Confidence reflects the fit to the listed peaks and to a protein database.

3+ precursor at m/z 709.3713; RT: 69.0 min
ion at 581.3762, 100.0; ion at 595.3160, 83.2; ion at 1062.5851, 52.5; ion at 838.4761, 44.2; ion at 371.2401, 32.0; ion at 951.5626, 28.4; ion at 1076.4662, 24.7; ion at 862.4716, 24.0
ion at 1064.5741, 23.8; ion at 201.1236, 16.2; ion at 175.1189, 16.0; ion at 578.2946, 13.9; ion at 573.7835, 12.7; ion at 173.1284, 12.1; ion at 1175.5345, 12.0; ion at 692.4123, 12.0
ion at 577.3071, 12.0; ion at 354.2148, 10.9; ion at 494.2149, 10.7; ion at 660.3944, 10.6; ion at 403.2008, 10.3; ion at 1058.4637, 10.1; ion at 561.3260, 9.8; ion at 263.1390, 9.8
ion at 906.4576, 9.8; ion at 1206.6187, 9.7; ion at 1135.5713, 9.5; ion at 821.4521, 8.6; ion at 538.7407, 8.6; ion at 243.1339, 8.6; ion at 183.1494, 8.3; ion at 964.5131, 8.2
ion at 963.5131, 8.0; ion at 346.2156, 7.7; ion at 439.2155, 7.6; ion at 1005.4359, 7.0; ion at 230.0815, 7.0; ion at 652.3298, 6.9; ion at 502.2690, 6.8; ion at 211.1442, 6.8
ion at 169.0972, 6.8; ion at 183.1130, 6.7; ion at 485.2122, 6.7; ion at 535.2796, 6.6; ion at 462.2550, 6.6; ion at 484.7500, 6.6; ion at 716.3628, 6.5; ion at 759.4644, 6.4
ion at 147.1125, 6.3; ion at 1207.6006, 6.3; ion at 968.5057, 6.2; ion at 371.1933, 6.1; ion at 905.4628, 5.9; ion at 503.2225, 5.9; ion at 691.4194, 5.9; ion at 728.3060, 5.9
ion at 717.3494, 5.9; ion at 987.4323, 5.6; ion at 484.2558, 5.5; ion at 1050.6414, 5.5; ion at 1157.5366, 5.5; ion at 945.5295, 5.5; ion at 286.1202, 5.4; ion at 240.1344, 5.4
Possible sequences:
- EETKEESTAAVLEQPIPVR (90%)
Mods: none; Formula: C91H152N24O34; Calculated mass: 2125.0903 Da; Explained intensity: 44%; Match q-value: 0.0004; Organism: Rattus norvegicus; Neutral mass: 2125.092 Da
Annotated peaks:
ion at 581.3762, 100.0 = y5; ion at 595.3160, 83.2 = unassigned; ion at 1062.5851, 52.5 = unassigned; ion at 838.4761, 44.2 = y7; ion at 371.2401, 32.0 = y3; ion at 951.5626, 28.4 = y8; ion at 1076.4662, 24.7 = b10; ion at 862.4716, 24.0 = unassigned
ion at 1064.5741, 23.8 = unassigned; ion at 201.1236, 16.2 = unassigned; ion at 175.1189, 16.0 = y1; ion at 578.2946, 13.9 = unassigned; ion at 573.7835, 12.7 = unassigned; ion at 173.1284, 12.1 = unassigned; ion at 1175.5345, 12.0 = b11; ion at 692.4123, 12.0 = y6-NH3
ion at 577.3071, 12.0 = unassigned; ion at 354.2148, 10.9 = y3-NH3; ion at 494.2149, 10.7 = b9-H2O++; ion at 660.3944, 10.6 = unassigned; ion at 403.2008, 10.3 = unassigned; ion at 1058.4637, 10.1 = b10-H2O; ion at 561.3260, 9.8 = unassigned; ion at 263.1390, 9.8 = unassigned
ion at 906.4576, 9.8 = unassigned; ion at 1206.6187, 9.7 = unassigned; ion at 1135.5713, 9.5 = unassigned; ion at 821.4521, 8.6 = y7-NH3; ion at 538.7407, 8.6 = b10++; ion at 243.1339, 8.6 = int(LE); ion at 183.1494, 8.3 = int(PI-CO); ion at 964.5131, 8.2 = unassigned
ion at 963.5131, 8.0 = unassigned; ion at 346.2156, 7.7 = unassigned; ion at 439.2155, 7.6 = unassigned; ion at 1005.4359, 7.0 = b9; ion at 230.0815, 7.0 = unassigned; ion at 652.3298, 6.9 = unassigned; ion at 502.2690, 6.8 = unassigned; ion at 211.1442, 6.8 = int(PI)
ion at 169.0972, 6.8 = unassigned; ion at 183.1130, 6.7 = unassigned; ion at 485.2122, 6.7 = unassigned; ion at 535.2796, 6.6 = unassigned; ion at 462.2550, 6.6 = unassigned; ion at 484.7500, 6.6 = unassigned; ion at 716.3628, 6.5 = unassigned; ion at 759.4644, 6.4 = unassigned
ion at 147.1125, 6.3 = unassigned; ion at 1207.6006, 6.3 = unassigned; ion at 968.5057, 6.2 = unassigned; ion at 371.1933, 6.1 = int(LEQ); ion at 905.4628, 5.9 = unassigned; ion at 503.2225, 5.9 = b9++; ion at 691.4194, 5.9 = unassigned; ion at 728.3060, 5.9 = b6-H2O
ion at 717.3494, 5.9 = unassigned; ion at 987.4323, 5.6 = b9-H2O; ion at 484.2558, 5.5 = unassigned; ion at 1050.6414, 5.5 = unassigned; ion at 1157.5366, 5.5 = b11-H2O; ion at 945.5295, 5.5 = unassigned; ion at 286.1202, 5.4 = unassigned; ion at 240.1344, 5.4 = unassigned

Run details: The sample comes from Rattus norvegicus. Conditions of this sample: material: beta cell line (insulinoma cells); extract: anti-FLAG co-immunoprecipitate, on-bead tryptic digest. The protein sample was treated with trypsin for digestion. Acquisition details: instrument Q Exactive, fragmentation HCD.